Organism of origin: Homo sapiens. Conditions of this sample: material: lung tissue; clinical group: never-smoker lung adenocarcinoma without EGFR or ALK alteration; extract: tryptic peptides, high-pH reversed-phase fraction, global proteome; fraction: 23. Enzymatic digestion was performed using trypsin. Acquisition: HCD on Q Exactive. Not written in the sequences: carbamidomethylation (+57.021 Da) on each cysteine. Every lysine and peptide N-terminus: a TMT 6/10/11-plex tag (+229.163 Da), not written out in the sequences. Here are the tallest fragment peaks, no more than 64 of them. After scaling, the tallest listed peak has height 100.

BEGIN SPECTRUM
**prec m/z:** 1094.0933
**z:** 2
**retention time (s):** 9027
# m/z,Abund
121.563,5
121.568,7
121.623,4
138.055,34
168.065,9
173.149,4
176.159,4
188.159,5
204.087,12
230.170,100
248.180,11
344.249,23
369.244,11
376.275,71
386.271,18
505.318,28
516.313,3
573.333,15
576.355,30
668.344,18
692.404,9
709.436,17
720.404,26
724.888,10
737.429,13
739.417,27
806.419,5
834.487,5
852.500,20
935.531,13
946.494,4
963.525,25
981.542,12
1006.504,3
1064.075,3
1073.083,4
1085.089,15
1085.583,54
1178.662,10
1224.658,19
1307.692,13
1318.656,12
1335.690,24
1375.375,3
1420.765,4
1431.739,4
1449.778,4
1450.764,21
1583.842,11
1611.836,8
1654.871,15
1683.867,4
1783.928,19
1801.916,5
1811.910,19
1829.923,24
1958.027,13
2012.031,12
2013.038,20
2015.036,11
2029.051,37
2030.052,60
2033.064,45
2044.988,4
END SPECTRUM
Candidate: RFGFPEGSVELYAEK (99%)
Molecular formula: C96[13C]8H157N21[15N]2O28 | Share of listed intensity explained: 62% | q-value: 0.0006 | Protein match: Small ribosomal subunit protein uS3 (RPS3, P23396) | Location: 76-90 | Measured neutral mass: 2186.172 Da
Fragment ions:
y1: 376.275
y2: 505.318
y3: 576.355
y4: 739.417
y5: 852.500
y6: 981.542
y9: 1224.658
y11: 1450.764
y14: 1801.916
b1: 386.271
b4: 737.429
b5: 834.487
b6: 963.525
b10: 1335.690
b10++: 668.344
b11++: 724.888
b12: 1611.836
b12++: 806.419
b14: 1811.910
y14-H2O: 1783.928
b2-NH3: 516.313
b3-NH3: 573.333
b4-NH3: 720.404
b6-NH3: 946.494
b10-NH3: 1318.656
b11-NH3: 1431.739
a4: 709.436
a6: 935.531
a10: 1307.692
a12: 1583.842
prec-H2O++: 1085.089
prec-NH3++: 1085.583
whole tag: 230.170